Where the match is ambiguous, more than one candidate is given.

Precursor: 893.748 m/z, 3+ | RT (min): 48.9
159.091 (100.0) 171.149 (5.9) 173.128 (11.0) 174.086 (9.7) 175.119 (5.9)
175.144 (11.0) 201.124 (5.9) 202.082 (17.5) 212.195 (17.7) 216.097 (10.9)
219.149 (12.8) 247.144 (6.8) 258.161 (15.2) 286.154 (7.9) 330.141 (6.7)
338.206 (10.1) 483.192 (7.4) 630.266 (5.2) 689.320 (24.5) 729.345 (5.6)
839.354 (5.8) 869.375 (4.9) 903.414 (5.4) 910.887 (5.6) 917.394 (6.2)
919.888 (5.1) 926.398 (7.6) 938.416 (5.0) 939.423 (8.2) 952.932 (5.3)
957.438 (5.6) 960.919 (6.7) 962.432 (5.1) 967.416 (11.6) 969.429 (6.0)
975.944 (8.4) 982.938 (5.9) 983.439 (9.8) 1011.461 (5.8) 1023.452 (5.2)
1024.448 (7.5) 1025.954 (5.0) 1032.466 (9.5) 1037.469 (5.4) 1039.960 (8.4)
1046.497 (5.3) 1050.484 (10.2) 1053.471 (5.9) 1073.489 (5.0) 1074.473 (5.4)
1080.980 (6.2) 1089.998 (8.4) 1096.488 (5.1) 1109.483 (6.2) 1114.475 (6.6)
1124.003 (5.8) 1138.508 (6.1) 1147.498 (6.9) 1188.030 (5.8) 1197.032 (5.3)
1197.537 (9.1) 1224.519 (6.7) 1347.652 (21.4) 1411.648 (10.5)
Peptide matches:
1. VGETFHASQPSLTVDGFTDPSNSER as its M+1 isotope, likely, 75%
Interpreted peaks: 175.119 -> y1, 286.154 -> y2-H2O, 689.320 -> y6, 939.423 -> b9-H2O, 957.438 -> b9, 1037.469 -> b10-NH3, 1109.483 -> y10, 1188.030 -> b23++, 1197.032 -> y22++, 1197.537 -> y22++ iso1, 1224.519 -> y11

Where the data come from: The sample is from Homo sapiens. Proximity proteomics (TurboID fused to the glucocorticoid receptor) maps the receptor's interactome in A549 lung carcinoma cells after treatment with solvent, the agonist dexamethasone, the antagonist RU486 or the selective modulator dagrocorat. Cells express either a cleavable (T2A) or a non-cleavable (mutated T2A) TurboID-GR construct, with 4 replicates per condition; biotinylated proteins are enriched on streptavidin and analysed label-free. Conditions of this sample: strain: A549; material: cells; extract: streptavidin pull-down of biotinylated proteins. Digest: trypsin. The spectra come from Q Exactive HF, and fragmentation was by HCD.